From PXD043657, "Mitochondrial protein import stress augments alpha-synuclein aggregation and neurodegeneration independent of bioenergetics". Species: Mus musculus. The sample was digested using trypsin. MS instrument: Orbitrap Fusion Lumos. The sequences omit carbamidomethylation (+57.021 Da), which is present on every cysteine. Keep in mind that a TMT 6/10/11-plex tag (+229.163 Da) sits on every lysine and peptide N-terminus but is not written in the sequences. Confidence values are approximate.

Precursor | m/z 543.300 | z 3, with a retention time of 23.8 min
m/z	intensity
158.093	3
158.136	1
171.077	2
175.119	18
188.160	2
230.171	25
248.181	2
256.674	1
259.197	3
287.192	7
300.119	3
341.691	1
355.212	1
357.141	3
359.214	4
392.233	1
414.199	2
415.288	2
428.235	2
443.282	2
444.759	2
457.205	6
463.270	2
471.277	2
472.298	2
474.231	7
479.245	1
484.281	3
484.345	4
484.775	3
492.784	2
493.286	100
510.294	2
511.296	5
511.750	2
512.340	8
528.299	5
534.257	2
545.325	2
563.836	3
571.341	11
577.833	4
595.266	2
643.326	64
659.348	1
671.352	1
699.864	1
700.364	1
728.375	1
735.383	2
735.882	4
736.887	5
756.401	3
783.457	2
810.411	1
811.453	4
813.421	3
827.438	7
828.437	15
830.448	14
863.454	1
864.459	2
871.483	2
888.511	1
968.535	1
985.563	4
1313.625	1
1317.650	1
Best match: GPSGDPGKP[Oxidation]GER
ID confidence: 70%
Lower-ranked matches: another sequence or form, 30%
Measured neutral mass: 1626.878 Da
Peak annotations: 493.286 [y7++], 643.326 [b5], 230.171 [whole tag], 175.119 [y1], 512.340 [internal PGK], 474.231 [y4], 287.192 [b1], 457.205 [y4-NH3], 528.299 [b4], 577.833 [b8++], 811.453 [internal PGKP[Oxidation]GE], 985.563 [y7], 484.775 [y7-NH3++], 484.281 [y7-H2O++], 300.119 [internal P[Oxidation]GE], 259.197 [a1], 158.093 [y1-NH3], 357.141 [internal PSGD], 444.759 [y6++], 471.277 [b3], 443.282 [a3], 415.288 [internal GK], 871.483 [y6-NH3], 171.077 [internal P[Oxidation]G], 671.352 [y11++], 888.511 [y6], 968.535 [y7-NH3]